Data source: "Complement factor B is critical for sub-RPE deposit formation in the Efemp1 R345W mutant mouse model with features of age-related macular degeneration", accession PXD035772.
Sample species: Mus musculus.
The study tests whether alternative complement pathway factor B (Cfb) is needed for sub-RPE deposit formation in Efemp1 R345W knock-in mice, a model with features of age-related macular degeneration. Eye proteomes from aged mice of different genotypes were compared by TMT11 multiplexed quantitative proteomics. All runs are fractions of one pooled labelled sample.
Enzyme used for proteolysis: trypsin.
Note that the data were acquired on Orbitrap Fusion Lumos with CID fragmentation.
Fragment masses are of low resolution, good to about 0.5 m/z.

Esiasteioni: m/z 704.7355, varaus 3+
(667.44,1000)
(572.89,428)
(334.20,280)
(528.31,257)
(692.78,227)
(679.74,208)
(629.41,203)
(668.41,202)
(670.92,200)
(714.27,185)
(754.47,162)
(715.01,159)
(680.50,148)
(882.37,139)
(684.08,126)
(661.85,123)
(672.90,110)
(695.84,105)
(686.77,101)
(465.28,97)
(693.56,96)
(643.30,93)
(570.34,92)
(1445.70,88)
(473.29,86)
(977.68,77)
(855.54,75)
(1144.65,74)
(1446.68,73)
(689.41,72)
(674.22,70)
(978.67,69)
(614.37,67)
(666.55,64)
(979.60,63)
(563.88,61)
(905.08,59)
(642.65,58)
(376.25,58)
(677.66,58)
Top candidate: [TMT6plex]-SPVSDTLSGALTSPPPK[TMT6plex]
Conf.: 99%
Other candidates: none found
PTMs: a TMT 6/10/11-plex tag on the N-terminus and a TMT 6/10/11-plex tag on K17
Formula: C88[13C]8H160N20[15N]2O30
Calculated mass: 2111.1880 Da
Error: -1.6 ppm
Cleavages seen: 8 of 16
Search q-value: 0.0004
From protein: Nascent polypeptide-associated complex subunit alpha, muscle-specific form (Naca, P70670)
Protein positions: 951-967
Taxon: Mus musculus
Measured neutral mass: 2111.185 Da
Marked peaks:
334.20,y4²⁺
376.25,y1
465.28,b7²⁺
473.29,y2
528.31,b9-H2O²⁺
563.88,b10-H2O²⁺
570.34,y3
572.89,b10²⁺
629.41,b11²⁺
667.44,y4
668.41,y4 M+1
670.92,b12-H2O²⁺
679.74,b12²⁺
714.27,b13-H2O²⁺
754.47,y5
855.54,y6
1144.65,b10
1445.70,b13
1446.68,b13 M+1